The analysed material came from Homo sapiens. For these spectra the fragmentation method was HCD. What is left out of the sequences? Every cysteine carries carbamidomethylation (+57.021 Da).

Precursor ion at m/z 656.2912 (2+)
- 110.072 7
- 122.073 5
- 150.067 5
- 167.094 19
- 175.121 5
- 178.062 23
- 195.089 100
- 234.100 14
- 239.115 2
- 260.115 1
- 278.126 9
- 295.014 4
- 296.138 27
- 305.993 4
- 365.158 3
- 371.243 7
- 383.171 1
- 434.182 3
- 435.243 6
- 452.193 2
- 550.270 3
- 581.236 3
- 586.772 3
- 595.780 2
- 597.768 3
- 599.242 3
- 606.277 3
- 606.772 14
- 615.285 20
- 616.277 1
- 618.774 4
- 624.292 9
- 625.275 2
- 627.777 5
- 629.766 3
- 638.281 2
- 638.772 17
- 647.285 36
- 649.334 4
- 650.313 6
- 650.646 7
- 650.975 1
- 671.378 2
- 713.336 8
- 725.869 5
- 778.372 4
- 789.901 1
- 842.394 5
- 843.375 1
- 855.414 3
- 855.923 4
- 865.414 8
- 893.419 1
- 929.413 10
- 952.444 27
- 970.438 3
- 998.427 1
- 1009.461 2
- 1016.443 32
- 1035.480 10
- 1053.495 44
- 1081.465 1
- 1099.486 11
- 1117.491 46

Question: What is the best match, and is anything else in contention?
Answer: GHTSSEYDM[Oxidation]LR [99%]

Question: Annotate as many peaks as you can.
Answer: b2+ = 195.089, y9+ = 1117.491, y9-CH4SO+ = 1053.495, precursor-H2O++ = 647.285, y8+ = 1016.443, b3+ = 296.138, y8-CH4SO+ = 952.444, a2+ = 167.094, y9-H2O+ = 1099.486, y7+ = 929.413, precursor-CH4SO++ = 624.292, b3-H2O+ = 278.126, y7-CH4SO+ = 865.414, y5+ = 713.336, immonium H = 110.072, y3-CH4SO+ = 371.243, y3+ = 435.243, y1+ = 175.121, y10++ = 627.777, y10-H2O++ = 618.774, y5-CH4SO+ = 649.334, b6-H2O+ = 581.236, b6+ = 599.242, b4-H2O+ = 365.158, y4+ = 550.270, y10-CH4SO++ = 595.780, b5-H2O+ = 452.193, int. HT = 239.115, b4+ = 383.171, y8-H2O+ = 998.427